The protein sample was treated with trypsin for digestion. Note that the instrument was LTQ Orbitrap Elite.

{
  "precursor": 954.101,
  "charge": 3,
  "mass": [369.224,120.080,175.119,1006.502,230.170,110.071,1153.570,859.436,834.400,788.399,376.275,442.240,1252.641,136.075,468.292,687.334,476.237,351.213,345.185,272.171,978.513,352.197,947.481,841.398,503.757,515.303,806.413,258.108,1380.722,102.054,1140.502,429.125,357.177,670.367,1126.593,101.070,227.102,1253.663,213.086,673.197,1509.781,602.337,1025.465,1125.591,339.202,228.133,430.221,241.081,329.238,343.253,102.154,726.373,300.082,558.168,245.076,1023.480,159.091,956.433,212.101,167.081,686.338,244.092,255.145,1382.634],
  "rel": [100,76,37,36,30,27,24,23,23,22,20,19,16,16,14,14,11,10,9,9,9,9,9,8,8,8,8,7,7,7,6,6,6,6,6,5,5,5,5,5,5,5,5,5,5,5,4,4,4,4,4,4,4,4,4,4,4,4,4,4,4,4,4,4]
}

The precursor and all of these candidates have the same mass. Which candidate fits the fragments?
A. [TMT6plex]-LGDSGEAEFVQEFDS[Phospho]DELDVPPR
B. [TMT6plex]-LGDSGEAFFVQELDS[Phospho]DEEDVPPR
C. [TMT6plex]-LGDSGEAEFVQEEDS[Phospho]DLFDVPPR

The answer is B, [TMT6plex]-LGDSGEAFFVQELDS[Phospho]DEEDVPPR. For the b and y ions, the match counts are 9 for A, 14 for B and 9 for C.

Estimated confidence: 99%
Peaks accounted for: 101.070 = imm(Q) | 102.054 = imm(E) | 120.080 = imm(F) | 175.119 = y1 | 228.133 = int. VQ | 230.170 = cleaved tag | 245.076 = int. DE | 255.145 = y2-NH3 | 258.108 = int. QE | 272.171 = y2 | 343.253 = b1 | 351.213 = y3-H2O | 352.197 = y3-NH3 | 357.177 = int. VQE | 369.224 = y3 | 468.292 = y4 | 515.303 = b3 | 602.337 = b4 | 788.399 = b6 | 841.398 = y7 | 859.436 = b7 | 956.433 = y8 | 978.513 = a8 | 1006.502 = b8 | 1153.570 = b9 | 1252.641 = b10